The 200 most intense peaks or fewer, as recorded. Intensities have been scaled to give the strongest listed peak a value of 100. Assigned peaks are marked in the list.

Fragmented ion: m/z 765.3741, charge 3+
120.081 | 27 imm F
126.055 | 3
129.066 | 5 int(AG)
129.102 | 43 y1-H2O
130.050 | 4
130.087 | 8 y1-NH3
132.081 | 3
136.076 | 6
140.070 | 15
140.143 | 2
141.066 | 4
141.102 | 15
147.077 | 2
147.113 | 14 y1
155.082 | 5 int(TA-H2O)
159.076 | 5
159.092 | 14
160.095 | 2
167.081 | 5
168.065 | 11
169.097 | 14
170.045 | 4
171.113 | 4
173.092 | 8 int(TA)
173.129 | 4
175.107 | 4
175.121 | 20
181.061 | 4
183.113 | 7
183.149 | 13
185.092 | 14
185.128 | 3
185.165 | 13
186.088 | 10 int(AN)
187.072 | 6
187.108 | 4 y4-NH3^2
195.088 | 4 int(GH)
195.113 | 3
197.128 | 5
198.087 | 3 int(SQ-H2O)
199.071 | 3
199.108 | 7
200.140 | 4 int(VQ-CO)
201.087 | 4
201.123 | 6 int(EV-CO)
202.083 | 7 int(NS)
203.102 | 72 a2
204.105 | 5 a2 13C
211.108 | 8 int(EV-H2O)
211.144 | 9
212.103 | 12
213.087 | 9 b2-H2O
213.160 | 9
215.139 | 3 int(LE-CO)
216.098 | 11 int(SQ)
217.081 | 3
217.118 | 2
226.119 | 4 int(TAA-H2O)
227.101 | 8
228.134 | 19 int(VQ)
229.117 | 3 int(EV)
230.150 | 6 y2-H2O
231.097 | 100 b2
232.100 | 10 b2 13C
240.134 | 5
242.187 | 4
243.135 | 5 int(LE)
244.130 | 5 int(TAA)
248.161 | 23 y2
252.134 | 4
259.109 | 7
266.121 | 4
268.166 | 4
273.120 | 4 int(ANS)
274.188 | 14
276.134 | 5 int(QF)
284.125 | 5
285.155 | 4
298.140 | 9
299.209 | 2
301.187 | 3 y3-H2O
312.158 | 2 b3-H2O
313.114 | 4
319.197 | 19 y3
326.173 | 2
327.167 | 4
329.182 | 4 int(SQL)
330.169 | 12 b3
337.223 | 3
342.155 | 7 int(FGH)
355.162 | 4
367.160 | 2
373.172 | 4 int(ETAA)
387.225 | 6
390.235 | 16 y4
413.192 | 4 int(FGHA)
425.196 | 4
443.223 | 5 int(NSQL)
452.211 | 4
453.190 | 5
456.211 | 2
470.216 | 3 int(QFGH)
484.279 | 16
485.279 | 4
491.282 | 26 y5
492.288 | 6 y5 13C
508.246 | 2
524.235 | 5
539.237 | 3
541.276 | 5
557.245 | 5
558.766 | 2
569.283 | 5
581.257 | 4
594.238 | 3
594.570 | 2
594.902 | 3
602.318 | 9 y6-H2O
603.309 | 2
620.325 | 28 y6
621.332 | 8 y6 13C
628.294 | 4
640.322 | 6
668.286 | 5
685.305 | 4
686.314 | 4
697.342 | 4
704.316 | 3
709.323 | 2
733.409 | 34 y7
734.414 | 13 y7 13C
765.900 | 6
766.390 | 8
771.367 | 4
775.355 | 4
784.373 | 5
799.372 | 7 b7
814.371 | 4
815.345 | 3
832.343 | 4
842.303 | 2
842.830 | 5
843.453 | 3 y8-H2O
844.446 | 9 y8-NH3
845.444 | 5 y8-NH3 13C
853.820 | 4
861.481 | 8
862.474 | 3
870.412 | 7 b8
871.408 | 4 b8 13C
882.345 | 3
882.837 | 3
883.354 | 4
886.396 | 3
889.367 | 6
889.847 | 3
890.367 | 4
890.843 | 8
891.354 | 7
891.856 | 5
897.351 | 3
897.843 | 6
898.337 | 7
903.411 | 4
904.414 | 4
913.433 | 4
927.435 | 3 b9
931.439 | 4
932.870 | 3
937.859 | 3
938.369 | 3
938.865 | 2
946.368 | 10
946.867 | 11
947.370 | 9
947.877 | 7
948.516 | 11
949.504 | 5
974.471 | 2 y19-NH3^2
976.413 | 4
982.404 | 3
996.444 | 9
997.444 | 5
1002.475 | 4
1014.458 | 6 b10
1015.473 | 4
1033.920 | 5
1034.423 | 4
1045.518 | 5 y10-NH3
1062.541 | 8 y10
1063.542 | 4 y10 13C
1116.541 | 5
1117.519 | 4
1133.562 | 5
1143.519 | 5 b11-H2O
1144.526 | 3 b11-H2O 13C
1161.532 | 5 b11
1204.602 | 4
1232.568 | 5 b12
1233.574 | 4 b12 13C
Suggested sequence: TEVQFGHAGSFANSQLETAATK (99%)
PTMs: none
Chemical formula: C99H152N28O35
Intensity explained: 50%
Backbone bonds with an ion: 15 of 21
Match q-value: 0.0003
Precursor neutral mass: 2293.100 Da
Order taken from the database: T1-E2, Q4-H7, N13-Q15

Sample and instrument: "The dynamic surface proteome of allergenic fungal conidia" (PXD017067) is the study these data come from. Sample details: organism: Alternaria alternata; material: resting conidia. The protease here was trypsin. Mass spectrometer: Q Exactive.